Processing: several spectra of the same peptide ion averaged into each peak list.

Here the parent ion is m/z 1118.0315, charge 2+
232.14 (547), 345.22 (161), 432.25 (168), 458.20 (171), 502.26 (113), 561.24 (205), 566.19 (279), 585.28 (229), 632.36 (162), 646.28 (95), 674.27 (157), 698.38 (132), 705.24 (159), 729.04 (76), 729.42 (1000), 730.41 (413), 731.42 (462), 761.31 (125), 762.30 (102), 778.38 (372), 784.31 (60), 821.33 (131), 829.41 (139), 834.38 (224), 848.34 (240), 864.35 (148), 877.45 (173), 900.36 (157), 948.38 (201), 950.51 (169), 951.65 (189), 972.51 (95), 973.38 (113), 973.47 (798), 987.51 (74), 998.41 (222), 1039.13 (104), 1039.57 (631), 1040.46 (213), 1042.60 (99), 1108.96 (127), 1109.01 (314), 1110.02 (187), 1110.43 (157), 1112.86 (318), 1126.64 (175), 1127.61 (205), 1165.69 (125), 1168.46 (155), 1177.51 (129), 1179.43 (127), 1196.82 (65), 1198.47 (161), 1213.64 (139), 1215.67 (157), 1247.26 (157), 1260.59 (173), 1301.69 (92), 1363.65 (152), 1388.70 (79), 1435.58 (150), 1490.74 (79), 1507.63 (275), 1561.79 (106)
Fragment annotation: [(232.14, "y2 +GR"), (345.22, "y3 +I"), (432.25, "y4 +S"), (632.36, "y6 +LS"), (729.42, "y7 +P"), (1039.57, "y11"), (1126.64, "y12 +S"), (1213.64, "y13 +S"), (1561.79, "y17"), (973.47, "y21^2+"), (458.20, "b5"), (674.27, "b7 +TD"), (761.31, "b8 +S"), (848.34, "b9 +S"), (1435.58, "b16"), (502.26, "y5-17"), (646.28, "a7"), (1109.01, "p-18^2+"), (762.30, "b8 iso1")]
Possible identities:
* GTMPATDSSSSSSPAAAPLSSIGR 0.99
Share of listed intensity explained: 41%; Bonds covered: 14 of 23; Stretches of unproven order: G1-M3, P4-A5, T6-D7, P14-A16, L19-S20, G23-R24

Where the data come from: Organism of origin: Zea mays. The peptide ions were fragmented by CID.